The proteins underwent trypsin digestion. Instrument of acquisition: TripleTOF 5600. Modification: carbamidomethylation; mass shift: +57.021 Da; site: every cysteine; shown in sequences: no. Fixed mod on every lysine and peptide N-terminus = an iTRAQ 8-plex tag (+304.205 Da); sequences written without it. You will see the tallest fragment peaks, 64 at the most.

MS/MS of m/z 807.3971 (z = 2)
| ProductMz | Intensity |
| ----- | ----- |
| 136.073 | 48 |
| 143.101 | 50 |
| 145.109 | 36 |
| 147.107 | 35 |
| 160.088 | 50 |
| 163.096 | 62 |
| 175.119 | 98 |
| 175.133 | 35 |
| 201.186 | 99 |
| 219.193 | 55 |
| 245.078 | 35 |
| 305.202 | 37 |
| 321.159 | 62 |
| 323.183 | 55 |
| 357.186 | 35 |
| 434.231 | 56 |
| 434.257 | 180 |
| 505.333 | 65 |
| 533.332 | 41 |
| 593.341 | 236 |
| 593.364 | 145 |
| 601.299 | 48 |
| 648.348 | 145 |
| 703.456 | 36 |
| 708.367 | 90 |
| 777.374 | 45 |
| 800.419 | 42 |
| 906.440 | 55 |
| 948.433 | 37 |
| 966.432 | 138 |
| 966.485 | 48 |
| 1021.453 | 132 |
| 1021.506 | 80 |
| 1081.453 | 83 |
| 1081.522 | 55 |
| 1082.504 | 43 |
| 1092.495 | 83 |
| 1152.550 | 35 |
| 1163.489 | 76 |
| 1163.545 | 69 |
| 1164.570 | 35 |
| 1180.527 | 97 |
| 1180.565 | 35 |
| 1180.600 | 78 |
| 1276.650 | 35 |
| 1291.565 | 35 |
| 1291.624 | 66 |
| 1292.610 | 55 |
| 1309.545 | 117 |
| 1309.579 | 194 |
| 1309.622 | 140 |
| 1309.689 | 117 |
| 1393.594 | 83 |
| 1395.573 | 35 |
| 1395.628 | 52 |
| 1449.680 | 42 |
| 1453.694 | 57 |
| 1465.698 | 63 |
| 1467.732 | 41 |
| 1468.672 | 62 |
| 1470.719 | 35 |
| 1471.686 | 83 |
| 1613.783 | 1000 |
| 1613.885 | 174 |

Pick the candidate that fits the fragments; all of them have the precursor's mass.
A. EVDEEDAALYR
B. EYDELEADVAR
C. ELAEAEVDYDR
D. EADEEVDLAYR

A, sequence EVDEEDAALYR. Looking at matched b and y ions, we get 11 for A, 3 for B, 3 for C and 4 for D.

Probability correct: 0.99
Peaks accounted for: y1 175.119; y5 593.341; y6 708.367; y10 1180.565; b1 434.257; b2 533.332; b3 648.348; b5 906.440; b6 1021.453; b7 1092.495; b8 1163.545; y2-NH3 321.159; y3-NH3 434.231; y8-H2O 948.433; a2 505.333; Y immonium 136.073